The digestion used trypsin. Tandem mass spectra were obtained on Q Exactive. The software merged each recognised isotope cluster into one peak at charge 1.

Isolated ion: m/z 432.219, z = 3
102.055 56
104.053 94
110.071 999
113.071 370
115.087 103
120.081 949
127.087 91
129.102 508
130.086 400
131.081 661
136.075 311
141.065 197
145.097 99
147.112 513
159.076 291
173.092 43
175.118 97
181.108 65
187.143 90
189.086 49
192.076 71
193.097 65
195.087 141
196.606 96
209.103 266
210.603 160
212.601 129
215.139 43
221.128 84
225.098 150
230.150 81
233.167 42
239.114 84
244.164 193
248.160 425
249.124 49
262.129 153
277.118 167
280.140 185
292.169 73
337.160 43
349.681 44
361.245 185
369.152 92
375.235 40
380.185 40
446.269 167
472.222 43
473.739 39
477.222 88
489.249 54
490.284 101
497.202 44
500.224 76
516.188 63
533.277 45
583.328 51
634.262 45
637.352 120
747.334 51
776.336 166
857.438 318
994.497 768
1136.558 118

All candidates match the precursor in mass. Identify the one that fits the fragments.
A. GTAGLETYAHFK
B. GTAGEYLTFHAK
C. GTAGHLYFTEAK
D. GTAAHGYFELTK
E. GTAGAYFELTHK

Answer: D, GTAAHGYFELTK. Totals of matched b and y ions: 4 for A, 4 for B, 5 for C, 10 for D and 4 for E.

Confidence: 99%
Peak identities: 102.06 [immonium E]; 110.07 [immonium H]; 120.08 [immonium F]; 129.10 [y1-H2O+]; 130.09 [y1-NH3+]; 131.08 [a2+]; 136.08 [immonium Y]; 141.07 [b2-H2O+]; 145.10 [TA-CO internal]; 147.11 [y1+]; 159.08 [b2+]; 173.09 [TA internal]; 181.11 [AH-CO internal]; 187.14 [LT-CO internal]; 195.09 [HG internal]; 209.10 [AH internal]; 210.60 [b5-H2O++]; 215.14 [LT internal]; 230.15 [y2-H2O+]; 239.11 [b6-H2O++]; 248.16 [y2+]; 249.12 [FE-CO internal]; 277.12 [FE internal]; 280.14 [AAH internal]; 337.16 [AAHG internal]; 361.25 [y3+]; 477.22 [b6-H2O+]; 490.28 [y4+]; 497.20 [GYFE internal]; 533.28 [y9++]; 637.35 [y5+]; 857.44 [y7+]; 994.50 [y8+]; 1136.56 [y10+]